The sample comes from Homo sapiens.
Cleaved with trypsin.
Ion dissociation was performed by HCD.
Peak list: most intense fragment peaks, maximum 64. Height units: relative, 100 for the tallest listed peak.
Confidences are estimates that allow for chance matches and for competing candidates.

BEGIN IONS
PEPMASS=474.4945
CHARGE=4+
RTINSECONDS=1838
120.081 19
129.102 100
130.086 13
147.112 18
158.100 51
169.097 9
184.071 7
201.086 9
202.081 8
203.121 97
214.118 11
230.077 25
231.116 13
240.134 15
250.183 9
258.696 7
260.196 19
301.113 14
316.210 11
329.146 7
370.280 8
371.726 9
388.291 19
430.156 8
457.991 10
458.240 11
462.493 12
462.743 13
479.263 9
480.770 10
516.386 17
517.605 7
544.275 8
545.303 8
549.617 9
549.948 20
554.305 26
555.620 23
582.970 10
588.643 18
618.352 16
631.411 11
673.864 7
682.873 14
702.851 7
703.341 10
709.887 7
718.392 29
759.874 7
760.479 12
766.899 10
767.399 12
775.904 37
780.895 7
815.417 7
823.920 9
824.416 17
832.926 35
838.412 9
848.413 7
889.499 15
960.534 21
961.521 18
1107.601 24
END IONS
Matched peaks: imm F = 120.081 | y1-H2O = 129.102 | y1-NH3 = 130.086 | y1 = 147.112 | int AE = 201.086 | int ND-CO = 202.081 | a2 = 203.121 | int VN = 214.118 | int ND = 230.077 | b2 = 231.116 | y4-NH3++ = 250.183 | y4++ = 258.696 | y2 = 260.196 | int NDA = 301.113 | y5++ = 316.210 | int VND = 329.146 | y3-H2O = 370.280 | y6-H2O++ = 371.726 | y3 = 388.291 | int NDAE = 430.156 | y12+++ = 479.263 | y8++ = 480.770 | y4 = 516.386 | y13+++ = 517.605 | y9-H2O++ = 545.303 | y9++ = 554.305 | y14+++ = 555.620 | y15+++ = 588.643 | y10++ = 618.352 | y5 = 631.411 | y11-H2O++ = 673.864 | y11++ = 682.873 | y12++ = 718.392 | y13-H2O++ = 766.899 | y13-NH3++ = 767.399 | y13++ = 775.904 | y14-H2O++ = 823.920 | y14-NH3++ = 824.416 | y14++ = 832.926 | y7 = 889.499 | y8 = 960.534 | y9 = 1107.601
Rank 1: MVNDAEKFAEEDKKLK, 99%
Modified residues: none
Molecular formula: C82H135N21O28S
Protein: Endoplasmic reticulum chaperone BiP (HSPA5, P11021)
Location: 541-556
Organism: Homo sapiens
Precursor neutral mass: 1893.949 Da
Stretches of unproven order: none